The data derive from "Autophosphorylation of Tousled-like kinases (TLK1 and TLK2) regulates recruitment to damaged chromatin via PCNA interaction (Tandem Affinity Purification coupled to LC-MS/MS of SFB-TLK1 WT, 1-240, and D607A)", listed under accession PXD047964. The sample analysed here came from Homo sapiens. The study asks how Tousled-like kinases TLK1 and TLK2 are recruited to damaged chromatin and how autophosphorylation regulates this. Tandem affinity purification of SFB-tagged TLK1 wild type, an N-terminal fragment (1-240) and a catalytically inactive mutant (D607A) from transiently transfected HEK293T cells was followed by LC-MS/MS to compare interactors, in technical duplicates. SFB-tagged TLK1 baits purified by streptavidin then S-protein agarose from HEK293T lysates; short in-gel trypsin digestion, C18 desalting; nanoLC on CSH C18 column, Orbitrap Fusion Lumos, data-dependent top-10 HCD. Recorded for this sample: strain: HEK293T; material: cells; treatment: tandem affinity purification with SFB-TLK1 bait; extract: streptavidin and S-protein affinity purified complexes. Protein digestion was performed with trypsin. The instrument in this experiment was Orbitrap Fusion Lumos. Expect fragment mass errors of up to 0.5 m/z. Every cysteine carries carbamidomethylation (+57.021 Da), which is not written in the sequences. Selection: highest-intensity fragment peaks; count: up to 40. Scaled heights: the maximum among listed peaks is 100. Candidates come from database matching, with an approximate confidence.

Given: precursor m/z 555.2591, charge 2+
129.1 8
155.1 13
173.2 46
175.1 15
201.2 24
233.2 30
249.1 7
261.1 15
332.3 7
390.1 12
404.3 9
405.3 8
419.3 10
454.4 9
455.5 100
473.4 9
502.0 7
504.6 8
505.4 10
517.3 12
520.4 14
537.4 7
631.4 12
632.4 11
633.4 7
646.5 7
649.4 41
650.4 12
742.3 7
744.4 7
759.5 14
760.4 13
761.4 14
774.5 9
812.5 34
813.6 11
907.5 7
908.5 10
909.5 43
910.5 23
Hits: {"AEPYETSQGK": 0.99}
Modifications: none
Calculated mass: 1108.5037 Da
Mass error: -0.0 ppm
Intensity explained: 58%
Backbone bonds with an ion: 6 of 9
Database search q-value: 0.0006
Protein match: Serine/threonine-protein kinase tousled-like 2 (TLK2, Q86UE8)
Protein's organism: Homo sapiens
Neutral mass: 1108.504 Da
Order not fixed by the main ion series: A1-E2, Q8-K10
Peak labels:
mz,ion
129.1,y1-H2O
173.2,a2
201.2,b2
332.3,y3
419.3,y4
455.5,y8 2+
520.4,y5
631.4,y6-H2O
649.4,y6
650.4,y6 iso1
812.5,y7
813.6,y7 iso1
909.5,y8
910.5,y8 iso1